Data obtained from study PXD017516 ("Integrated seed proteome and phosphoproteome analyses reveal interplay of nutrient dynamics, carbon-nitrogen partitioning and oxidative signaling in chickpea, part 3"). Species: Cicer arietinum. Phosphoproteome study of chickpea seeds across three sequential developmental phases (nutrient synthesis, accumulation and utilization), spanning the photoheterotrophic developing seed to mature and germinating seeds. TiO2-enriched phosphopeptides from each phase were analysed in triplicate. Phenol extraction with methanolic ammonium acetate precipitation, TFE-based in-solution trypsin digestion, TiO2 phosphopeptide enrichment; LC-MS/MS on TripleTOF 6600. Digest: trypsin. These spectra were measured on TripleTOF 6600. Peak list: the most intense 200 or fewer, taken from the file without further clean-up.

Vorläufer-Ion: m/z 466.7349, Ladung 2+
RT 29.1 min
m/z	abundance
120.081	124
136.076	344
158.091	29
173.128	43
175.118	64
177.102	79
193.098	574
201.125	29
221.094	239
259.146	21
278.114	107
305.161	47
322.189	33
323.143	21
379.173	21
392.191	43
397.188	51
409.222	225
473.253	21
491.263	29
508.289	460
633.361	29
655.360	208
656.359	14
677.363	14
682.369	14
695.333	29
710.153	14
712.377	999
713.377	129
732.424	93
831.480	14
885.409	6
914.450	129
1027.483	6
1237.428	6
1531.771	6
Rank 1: GYGFVSFR (confident, 99%)
Modified residues: none
Explained intensity: 85%
Protein match: Oligouridylate-binding protein 1-like (LOC101491252, A0A1S2YAH1)
Position in protein: 185-192
Residues the ladder does not order: G1-Y2
Annotated peaks:
120.081 → F immonium
136.076 → Y immonium
158.091 → y1-NH3
175.118 → y1
193.098 → a2
221.094 → b2
278.114 → b3
305.161 → y2-NH3
322.189 → y2
392.191 → y3-NH3
409.222 → y3
491.263 → y4-NH3
508.289 → y4
655.360 → y5
656.359 → y5 isotope
712.377 → y6
713.377 → y6 isotope